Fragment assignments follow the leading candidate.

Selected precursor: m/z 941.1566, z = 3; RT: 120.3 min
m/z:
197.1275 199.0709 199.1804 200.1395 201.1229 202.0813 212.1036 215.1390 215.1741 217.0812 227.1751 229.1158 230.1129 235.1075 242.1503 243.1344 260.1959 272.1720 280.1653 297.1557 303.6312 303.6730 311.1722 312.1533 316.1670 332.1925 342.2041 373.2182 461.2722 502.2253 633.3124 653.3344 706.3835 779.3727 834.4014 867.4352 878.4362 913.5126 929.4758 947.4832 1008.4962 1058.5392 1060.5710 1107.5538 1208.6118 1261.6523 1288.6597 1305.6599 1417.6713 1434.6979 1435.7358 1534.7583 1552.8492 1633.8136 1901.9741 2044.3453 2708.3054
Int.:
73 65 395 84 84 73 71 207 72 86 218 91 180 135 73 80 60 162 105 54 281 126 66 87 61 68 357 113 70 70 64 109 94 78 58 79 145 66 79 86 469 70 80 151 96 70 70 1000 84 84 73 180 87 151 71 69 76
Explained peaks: 272.1720 (y2 +PR), 373.2182 (y3 +T), 280.1653 (y4++ +K(cm)), 706.3835 (y5 +F), 1008.4962 (y8 +GMN), 1107.5538 (y9 +V), 1208.6118 (y10 +T), 1305.6599 (y11 +P), 653.3344 (y11++), 1534.7583 (y13 +TQ), 1633.8136 (y14 +V), 227.1751 (b2 +LL), 342.2041 (b3 +D), 633.3124 (b6 +FGS), 947.4832 (b9 +LSN), 1060.5710 (b10 +L), 1288.6597 (y11-NH3), 929.4758 (b9-H2O), 199.1804 (a2), 201.1229 (internal SL), 202.0813 (internal SN), 212.1036 (internal TQ-H2O), 229.1158 (internal LD), 230.1129 (internal TQ), 242.1503 (internal LQ)
Best match: LLDFGSLSNLQVTQPTVGMNFK(cm)TPR - 75%
Precursor neutral mass: 2820.448 Da

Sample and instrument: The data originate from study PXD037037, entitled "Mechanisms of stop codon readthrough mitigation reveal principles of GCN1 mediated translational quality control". Organisms in this study: Caenorhabditis elegans and Homo sapiens. For digestion, trypsin was used. Instrument: Q Exactive HF (fragmentation by HCD).